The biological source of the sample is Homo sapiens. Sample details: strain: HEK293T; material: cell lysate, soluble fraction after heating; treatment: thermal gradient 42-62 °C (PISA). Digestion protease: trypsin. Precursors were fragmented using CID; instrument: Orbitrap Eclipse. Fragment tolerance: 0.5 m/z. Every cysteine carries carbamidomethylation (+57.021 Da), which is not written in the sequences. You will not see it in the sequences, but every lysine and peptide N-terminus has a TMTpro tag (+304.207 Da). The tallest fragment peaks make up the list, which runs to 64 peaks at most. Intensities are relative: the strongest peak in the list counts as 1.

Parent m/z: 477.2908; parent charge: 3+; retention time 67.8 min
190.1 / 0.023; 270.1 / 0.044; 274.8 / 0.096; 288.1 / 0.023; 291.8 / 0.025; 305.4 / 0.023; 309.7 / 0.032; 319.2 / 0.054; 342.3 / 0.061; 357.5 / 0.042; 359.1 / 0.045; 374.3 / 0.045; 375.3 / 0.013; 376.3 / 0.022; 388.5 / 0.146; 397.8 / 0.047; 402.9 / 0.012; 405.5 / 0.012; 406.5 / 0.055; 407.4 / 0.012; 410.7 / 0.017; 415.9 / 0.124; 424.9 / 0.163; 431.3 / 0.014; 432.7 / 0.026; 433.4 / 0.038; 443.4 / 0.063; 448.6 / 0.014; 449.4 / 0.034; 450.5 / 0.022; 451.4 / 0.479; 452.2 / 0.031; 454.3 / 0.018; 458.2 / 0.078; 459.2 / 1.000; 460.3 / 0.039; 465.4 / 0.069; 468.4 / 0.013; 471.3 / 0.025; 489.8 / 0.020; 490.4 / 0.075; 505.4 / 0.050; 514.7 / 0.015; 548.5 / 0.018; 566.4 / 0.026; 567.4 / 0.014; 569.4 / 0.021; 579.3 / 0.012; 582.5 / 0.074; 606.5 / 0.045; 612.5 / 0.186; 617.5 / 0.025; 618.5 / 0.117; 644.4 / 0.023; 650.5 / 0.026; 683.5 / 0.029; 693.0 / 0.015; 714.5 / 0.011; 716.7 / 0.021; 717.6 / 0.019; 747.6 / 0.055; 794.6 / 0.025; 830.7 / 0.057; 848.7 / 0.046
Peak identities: {"y1": 451.4, "y2": 582.5, "y3": 683.5, "b2": 505.4, "b3": 618.5, "b4": 747.6, "b4^2+": 374.3, "b5": 848.7, "b5^2+": 424.9, "y4-18": 794.6, "b5-18^2+": 415.9, "y1 isotope": 452.2}
Interpretation: SIIETMK
P(correct): 95%
Molecular formula: C51[13C]14H114N10[15N]4O18S; Explained intensity: 30%; Backbone bonds with an ion: 5 of 6; Protein: SH3 domain-containing kinase-binding protein 1 (SH3KBP1, Q96B97); Protein's organism: Homo sapiens; Measured neutral mass: 1428.851 Da